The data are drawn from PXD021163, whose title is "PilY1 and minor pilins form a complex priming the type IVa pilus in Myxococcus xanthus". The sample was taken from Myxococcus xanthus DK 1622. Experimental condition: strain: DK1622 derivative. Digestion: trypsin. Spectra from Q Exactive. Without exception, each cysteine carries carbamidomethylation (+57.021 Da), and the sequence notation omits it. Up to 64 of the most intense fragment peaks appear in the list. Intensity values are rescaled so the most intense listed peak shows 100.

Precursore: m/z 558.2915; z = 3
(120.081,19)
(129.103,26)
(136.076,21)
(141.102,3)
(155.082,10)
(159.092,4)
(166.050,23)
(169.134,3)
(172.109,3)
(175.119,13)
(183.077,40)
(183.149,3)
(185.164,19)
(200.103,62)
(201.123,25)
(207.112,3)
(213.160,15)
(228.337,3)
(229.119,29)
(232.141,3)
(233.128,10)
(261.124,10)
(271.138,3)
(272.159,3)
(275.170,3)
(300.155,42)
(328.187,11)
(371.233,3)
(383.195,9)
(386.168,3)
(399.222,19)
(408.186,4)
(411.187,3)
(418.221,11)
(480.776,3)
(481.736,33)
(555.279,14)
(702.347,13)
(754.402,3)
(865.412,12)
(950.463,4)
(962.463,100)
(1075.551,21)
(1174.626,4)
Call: AQADIVLPYFHWGR
P(correct): 0.99
Other contenders: none in contention
Mods: none | Molecular formula: C80H113N21O19 | Bond coverage: 12 of 13 | Protein's organism: Myxococcus xanthus | Neutral mass: 1671.853 Da | Order not fixed by the main ion series: A1-Q2
Identified fragments:
imm F	120.081
imm Y	136.076
imm W	159.092
a(2)	172.109
y(1)	175.119
b(2)-NH3	183.077
int IV-CO	185.164
b(2)	200.103
int DI-CO	201.123
int IV	213.160
int DI	229.119
y(2)	232.141
int PY-CO	233.128
int PY	261.124
b(3)	271.138
int ADI	300.155
int DIV	328.187
b(4)	386.168
int ADIV	399.222
y(3)	418.221
y(7) 2+	481.736
y(4)	555.279
y(5)	702.347
y(6)	865.412
y(7)	962.463
y(8)	1075.551
y(9)	1174.626